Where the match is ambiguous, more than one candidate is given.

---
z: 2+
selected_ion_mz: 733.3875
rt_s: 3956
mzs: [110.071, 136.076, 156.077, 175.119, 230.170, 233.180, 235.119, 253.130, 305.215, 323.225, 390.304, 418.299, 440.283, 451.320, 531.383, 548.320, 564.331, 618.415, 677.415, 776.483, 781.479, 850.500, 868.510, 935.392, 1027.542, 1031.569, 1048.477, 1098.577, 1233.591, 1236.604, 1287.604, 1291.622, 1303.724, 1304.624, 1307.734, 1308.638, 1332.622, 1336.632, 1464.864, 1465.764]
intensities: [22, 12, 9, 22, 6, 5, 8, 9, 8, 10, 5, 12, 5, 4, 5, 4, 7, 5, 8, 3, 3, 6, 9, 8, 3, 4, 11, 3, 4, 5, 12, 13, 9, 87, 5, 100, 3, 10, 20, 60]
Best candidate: [TMTpro]-LISYSYMER
Probability: 99%
Modified residues: a TMTpro tag on the N-terminus
Molecular formula: C60[13C]7H105N13[15N]2O19S
Precursor mass error: -0.2 ppm
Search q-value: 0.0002
Protein's organism: Rattus norvegicus
Neutral mass: 1464.760 Da
Explained peaks:
| m/z | ion |
|---|---|
| 136.076 | immonium Y |
| 175.119 | y1 |
| 305.215 | cleaved tag |
| 390.304 | a1 |
| 418.299 | b1 |
| 531.383 | b2 |
| 618.415 | b3 |
| 781.479 | b4 |
| 850.500 | b5-H2O |
| 868.510 | b5 |
| 935.392 | y7 |
| 1031.569 | b6 |
| 1048.477 | y8 |
| 1465.764 | precursor |

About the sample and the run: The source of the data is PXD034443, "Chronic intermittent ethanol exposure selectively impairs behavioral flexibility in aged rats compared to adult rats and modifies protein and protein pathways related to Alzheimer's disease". The sample derives from Rattus norvegicus. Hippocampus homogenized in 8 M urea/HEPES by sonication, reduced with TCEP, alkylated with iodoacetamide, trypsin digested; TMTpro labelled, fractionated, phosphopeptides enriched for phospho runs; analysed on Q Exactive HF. Experimental condition: material: hippocampus; time: aged (70 weeks old at start); tmt mix: ethanol gavage and water gavage rats; fraction: 10. The proteins underwent trypsin digestion. The experiment used Q Exactive HF as its mass spectrometer.